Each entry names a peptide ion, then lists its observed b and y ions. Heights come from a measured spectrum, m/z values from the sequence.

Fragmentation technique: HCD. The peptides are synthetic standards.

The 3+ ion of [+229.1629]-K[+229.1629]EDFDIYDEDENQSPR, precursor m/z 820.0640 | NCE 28
mz: 272.172, int: 4 = y(2)
mz: 294.218, int: 3 = b(1)++
mz: 358.739, int: 4 = b(2)++
mz: 359.204, int: 5 = y(3)
mz: 416.252, int: 62 = b(3)++
mz: 487.262, int: 3 = y(4)
mz: 489.787, int: 5 = b(4)++
mz: 547.300, int: 100 = b(5)++
mz: 601.305, int: 6 = y(5)
mz: 603.842, int: 36 = b(6)++
mz: 626.757, int: 2 = y(10)++
mz: 685.374, int: 21 = b(7)++
mz: 730.348, int: 18 = y(6)
mz: 742.887, int: 39 = b(8)++
mz: 807.409, int: 9 = b(9)++
mz: 845.375, int: 7 = y(7)
mz: 864.922, int: 21 = b(10)++
mz: 929.443, int: 8 = b(11)++
mz: 974.417, int: 14 = y(8)
mz: 986.465, int: 4 = b(12)++
mz: 1050.494, int: 4 = b(13)++
mz: 1089.444, int: 11 = y(9)
mz: 1093.593, int: 2 = b(5)
mz: 1094.010, int: 4 = b(14)++
mz: 1142.536, int: 2 = b(15)++
mz: 1252.508, int: 9 = y(10)
mz: 1365.592, int: 6 = y(11)
mz: 1627.687, int: 2 = y(13)

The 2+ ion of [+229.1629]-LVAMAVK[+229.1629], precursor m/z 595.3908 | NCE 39
mz: 343.254, int: 100 = b(1)
mz: 376.276, int: 64 = y(1)
mz: 442.323, int: 56 = b(2)
mz: 475.344, int: 29 = y(2)
mz: 513.360, int: 44 = b(3)
mz: 546.381, int: 32 = y(3)
mz: 644.400, int: 27 = b(4)
mz: 677.422, int: 22 = y(4)
mz: 715.437, int: 28 = b(5)
mz: 748.459, int: 35 = y(5)
mz: 814.506, int: 12 = b(6)
mz: 847.527, int: 27 = y(6)

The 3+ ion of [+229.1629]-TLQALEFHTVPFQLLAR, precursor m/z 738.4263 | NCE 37
mz: 175.119, int: 11 = y(1)
mz: 246.156, int: 2 = y(2)
mz: 331.218, int: 5 = b(1)
mz: 359.240, int: 3 = y(3)
mz: 422.756, int: 2 = y(7)++
mz: 444.302, int: 7 = b(2)
mz: 472.324, int: 3 = y(4)
mz: 572.361, int: 20 = b(3)
mz: 585.329, int: 18 = b(8)++
mz: 591.343, int: 3 = y(10)++
mz: 600.383, int: 5 = y(5)
mz: 635.853, int: 16 = b(9)++
mz: 643.398, int: 41 = b(4)
mz: 685.388, int: 3 = b(10)++
mz: 747.451, int: 5 = y(6)
mz: 756.482, int: 25 = b(5)
mz: 807.448, int: 1 = b(12)++
mz: 844.504, int: 100 = y(7)
mz: 871.477, int: 1 = b(13)++
mz: 885.524, int: 63 = b(6)
mz: 943.572, int: 25 = y(8)
mz: 1032.593, int: 34 = b(7)
mz: 1044.620, int: 34 = y(9)
mz: 1181.679, int: 8 = y(10)
mz: 1328.747, int: 3 = y(11)
mz: 1457.790, int: 1 = y(12)

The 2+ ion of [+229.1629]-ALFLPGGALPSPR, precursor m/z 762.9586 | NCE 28
mz: 175.119, int: 4 = y(1)
mz: 272.172, int: 5 = y(2)
mz: 301.207, int: 32 = b(1)
mz: 414.291, int: 37 = b(2)
mz: 426.240, int: 3 = y(9)++
mz: 456.257, int: 10 = y(4)
mz: 561.360, int: 45 = b(3)
mz: 569.341, int: 3 = y(5)
mz: 674.444, int: 82 = b(4)
mz: 754.421, int: 9 = y(8)
mz: 851.473, int: 100 = y(9)
mz: 956.577, int: 9 = b(8)
mz: 964.557, int: 24 = y(10)
mz: 1069.661, int: 20 = b(9)
mz: 1111.626, int: 27 = y(11)
mz: 1224.710, int: 21 = y(12)
mz: 1253.745, int: 3 = b(11)

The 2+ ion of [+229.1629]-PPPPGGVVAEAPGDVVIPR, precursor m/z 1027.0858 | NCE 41
mz: 175.119, int: 14 = y(1)
mz: 272.172, int: 30 = y(2)
mz: 327.223, int: 20 = b(1)
mz: 385.256, int: 7 = y(3)
mz: 424.276, int: 8 = b(2)
mz: 484.324, int: 7 = y(4)
mz: 583.393, int: 100 = y(5)
mz: 698.420, int: 3 = y(6)
mz: 732.424, int: 11 = b(6)
mz: 815.452, int: 8 = y(17)++
mz: 831.493, int: 12 = b(7)
mz: 852.494, int: 20 = y(8)
mz: 923.531, int: 32 = y(9)
mz: 930.561, int: 5 = b(8)
mz: 1052.573, int: 3 = y(10)
mz: 1123.611, int: 6 = y(11)
mz: 1130.641, int: 9 = b(10)
mz: 1201.678, int: 5 = b(11)
mz: 1222.679, int: 4 = y(12)
mz: 1378.769, int: 3 = y(14)
mz: 1532.843, int: 7 = y(16)
mz: 1629.896, int: 6 = y(17)
mz: 1726.949, int: 6 = y(18)

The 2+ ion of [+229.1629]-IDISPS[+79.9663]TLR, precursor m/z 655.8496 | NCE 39
mz: 175.119, int: 80 = y(1)
mz: 288.203, int: 30 = y(2)
mz: 343.254, int: 44 = b(1)
mz: 389.251, int: 9 = y(3)
mz: 458.281, int: 100 = b(2)
mz: 571.365, int: 29 = b(3)
mz: 658.397, int: 58 = b(4)
mz: 755.450, int: 56 = b(5)

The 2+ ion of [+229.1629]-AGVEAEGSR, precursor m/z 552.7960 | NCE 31
mz: 175.119, int: 43 = y(1)
mz: 301.207, int: 33 = b(1)
mz: 319.172, int: 96 = y(3)
mz: 358.229, int: 9 = b(2)
mz: 457.297, int: 8 = b(3)
mz: 519.252, int: 53 = y(5)
mz: 586.340, int: 69 = b(4)
mz: 657.377, int: 33 = b(5)
mz: 786.419, int: 100 = b(6)
mz: 804.385, int: 42 = y(8)
mz: 843.441, int: 28 = b(7)
mz: 930.473, int: 42 = b(8)

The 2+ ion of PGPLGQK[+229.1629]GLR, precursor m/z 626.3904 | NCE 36
mz: 155.081, int: 26 = b(2)
mz: 175.119, int: 77 = y(1)
mz: 252.134, int: 10 = b(3)
mz: 345.224, int: 8 = y(3)
mz: 365.218, int: 7 = b(4)
mz: 422.240, int: 5 = b(5)
mz: 444.285, int: 6 = y(6)++
mz: 539.335, int: 6 = b(9)++
mz: 549.353, int: 70 = y(8)++
mz: 577.864, int: 100 = y(9)++
mz: 702.482, int: 8 = y(4)
mz: 1000.646, int: 8 = y(7)
mz: 1077.662, int: 19 = b(9)
mz: 1154.721, int: 23 = y(9)

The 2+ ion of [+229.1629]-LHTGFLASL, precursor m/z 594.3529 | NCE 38
mz: 110.071, int: 20 = immonium H
mz: 132.102, int: 8 = y(1)
mz: 219.134, int: 21 = y(2)
mz: 290.171, int: 1 = y(3)
mz: 319.695, int: 62 = b(4)++
mz: 343.254, int: 8 = b(1)
mz: 393.229, int: 100 = b(5)++
mz: 449.771, int: 29 = b(6)++
mz: 480.313, int: 16 = b(2)
mz: 485.290, int: 7 = b(7)++
mz: 528.806, int: 3 = b(8)++
mz: 581.361, int: 5 = b(3)
mz: 638.382, int: 20 = b(4)
mz: 785.451, int: 31 = b(5)
mz: 898.535, int: 7 = b(6)
mz: 969.572, int: 3 = b(7)

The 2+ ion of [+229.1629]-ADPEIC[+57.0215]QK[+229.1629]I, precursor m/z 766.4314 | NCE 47
mz: 301.207, int: 28 = b(1)
mz: 416.234, int: 100 = b(2)
mz: 489.360, int: 11 = y(2)
mz: 513.287, int: 3 = b(3)
mz: 617.418, int: 4 = y(3)
mz: 642.330, int: 23 = b(4)
mz: 755.414, int: 4 = b(5)
mz: 777.449, int: 9 = y(4)
mz: 890.533, int: 3 = y(5)
mz: 915.444, int: 1 = b(6)
mz: 1116.628, int: 3 = y(7)

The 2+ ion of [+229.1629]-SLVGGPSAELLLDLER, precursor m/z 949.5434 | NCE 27
mz: 175.119, int: 42 = y(1)
mz: 304.162, int: 4 = y(2)
mz: 317.202, int: 20 = b(1)
mz: 417.246, int: 95 = y(3)
mz: 430.286, int: 53 = b(2)
mz: 529.355, int: 100 = b(3)
mz: 532.273, int: 12 = y(4)
mz: 586.376, int: 32 = b(4)
mz: 643.398, int: 31 = b(5)
mz: 645.357, int: 8 = y(5)
mz: 758.441, int: 9 = y(6)
mz: 871.525, int: 21 = y(7)
mz: 898.520, int: 9 = b(8)
mz: 1000.567, int: 11 = y(8)
mz: 1027.562, int: 25 = b(9)
mz: 1071.604, int: 6 = y(9)
mz: 1140.646, int: 12 = b(10)
mz: 1253.730, int: 14 = b(11)
mz: 1255.689, int: 25 = y(11)
mz: 1312.711, int: 27 = y(12)
mz: 1369.732, int: 83 = y(13)
mz: 1468.801, int: 30 = y(14)
mz: 1481.841, int: 57 = b(13)
mz: 1581.885, int: 15 = y(15)
mz: 1723.968, int: 19 = b(15)

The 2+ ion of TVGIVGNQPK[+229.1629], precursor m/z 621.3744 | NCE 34
mz: 201.123, int: 17 = b(2)
mz: 258.145, int: 38 = b(3)
mz: 371.229, int: 16 = b(4)
mz: 376.276, int: 10 = y(1)
mz: 436.264, int: 3 = y(6)++
mz: 470.297, int: 3 = b(5)
mz: 473.328, int: 100 = y(2)
mz: 601.387, int: 11 = y(3)
mz: 715.430, int: 10 = y(4)
mz: 772.451, int: 55 = y(5)
mz: 871.520, int: 43 = y(6)
mz: 1041.625, int: 9 = y(8)

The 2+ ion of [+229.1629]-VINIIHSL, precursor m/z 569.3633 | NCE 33
mz: 110.071, int: 94 = immonium H
mz: 132.102, int: 1 = y(1)
mz: 219.134, int: 6 = y(2)
mz: 329.239, int: 7 = b(1)
mz: 356.193, int: 55 = y(3)
mz: 442.323, int: 6 = b(2)
mz: 460.300, int: 63 = b(6)++
mz: 469.277, int: 3 = y(4)
mz: 503.816, int: 36 = b(7)++
mz: 556.366, int: 39 = b(3)
mz: 669.450, int: 79 = b(4)
mz: 782.534, int: 100 = b(5)
mz: 919.593, int: 1 = b(6)

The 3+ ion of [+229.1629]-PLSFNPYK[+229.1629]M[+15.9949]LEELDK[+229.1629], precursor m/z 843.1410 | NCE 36
mz: 376.276, int: 100 = y(1)
mz: 440.307, int: 20 = b(2)
mz: 491.303, int: 16 = y(2)
mz: 527.339, int: 20 = b(3)
mz: 604.387, int: 24 = y(3)
mz: 674.407, int: 16 = b(4)
mz: 703.416, int: 48 = b(8)++
mz: 733.429, int: 24 = y(4)
mz: 776.934, int: 12 = b(9)++
mz: 788.450, int: 52 = b(5)
mz: 833.476, int: 16 = b(10)++
mz: 862.472, int: 20 = y(5)
mz: 870.486, int: 12 = y(10)++
mz: 897.997, int: 4 = b(11)++
mz: 927.508, int: 4 = y(11)++
mz: 962.518, int: 4 = b(12)++
mz: 975.556, int: 20 = y(6)
mz: 1044.558, int: 44 = y(13)++
mz: 1048.567, int: 8 = b(7)
mz: 1076.574, int: 12 = b(14)++
mz: 1122.591, int: 4 = y(7)